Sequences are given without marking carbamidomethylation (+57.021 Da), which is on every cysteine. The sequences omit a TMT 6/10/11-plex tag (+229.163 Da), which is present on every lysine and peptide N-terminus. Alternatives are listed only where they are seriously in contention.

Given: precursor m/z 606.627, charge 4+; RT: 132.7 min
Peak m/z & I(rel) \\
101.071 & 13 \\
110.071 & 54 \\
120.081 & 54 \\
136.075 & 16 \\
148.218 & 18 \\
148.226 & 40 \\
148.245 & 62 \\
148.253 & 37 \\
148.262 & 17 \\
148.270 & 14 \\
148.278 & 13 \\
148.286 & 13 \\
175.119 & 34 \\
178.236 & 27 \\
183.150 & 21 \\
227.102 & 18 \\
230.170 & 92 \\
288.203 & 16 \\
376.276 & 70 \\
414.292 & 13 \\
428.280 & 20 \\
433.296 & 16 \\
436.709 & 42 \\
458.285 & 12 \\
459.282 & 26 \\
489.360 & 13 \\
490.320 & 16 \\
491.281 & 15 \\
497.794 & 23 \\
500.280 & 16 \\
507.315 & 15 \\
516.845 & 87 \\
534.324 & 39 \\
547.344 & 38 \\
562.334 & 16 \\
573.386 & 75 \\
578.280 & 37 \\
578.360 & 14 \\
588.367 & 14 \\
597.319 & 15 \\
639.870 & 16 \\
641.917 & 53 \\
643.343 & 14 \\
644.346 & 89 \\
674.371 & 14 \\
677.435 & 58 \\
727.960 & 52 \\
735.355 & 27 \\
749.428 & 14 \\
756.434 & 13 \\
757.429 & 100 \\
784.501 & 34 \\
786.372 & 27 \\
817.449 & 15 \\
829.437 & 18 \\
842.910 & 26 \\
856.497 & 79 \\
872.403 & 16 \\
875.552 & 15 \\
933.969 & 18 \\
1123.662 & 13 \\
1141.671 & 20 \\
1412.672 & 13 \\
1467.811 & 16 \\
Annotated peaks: 376.28 is y1 | 433.30 is y2 | 516.85 is y5(2+) | 573.39 is y6(2+) | 641.92 is y7(2+) | 428.28 is y7(3+) | 677.44 is y8(2+) | 727.96 is y9(2+) | 784.50 is y10(2+) | 644.35 is b4 | 757.43 is b5 | 856.50 is b6 | 1141.67 is b9 | 639.87 is b10(2+) | 1123.66 is b9-H2O | 110.07 is H immonium | 230.17 is cleaved tag
Hits:
* IGEDIVITAHILKEGK (secure)
PTMs: only the fixed ones
Theoretical neutral mass: 2422.4768 Da
Bond coverage: 10 of 15
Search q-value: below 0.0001
Protein match: Thioesterase domain-containing protein (ACOT13, A0ABI7ZDU6)
Protein positions: 96-111
Protein's organism: Felis catus
Residues whose order the peaks leave open: I1-D4, L12-E14

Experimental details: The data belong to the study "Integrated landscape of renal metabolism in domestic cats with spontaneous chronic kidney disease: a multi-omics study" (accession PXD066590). This sample is of Felis catus origin. Experimental condition: material: kidney medulla. The protein sample was treated with trypsin for digestion. Tandem mass spectra were obtained on Orbitrap Fusion Lumos.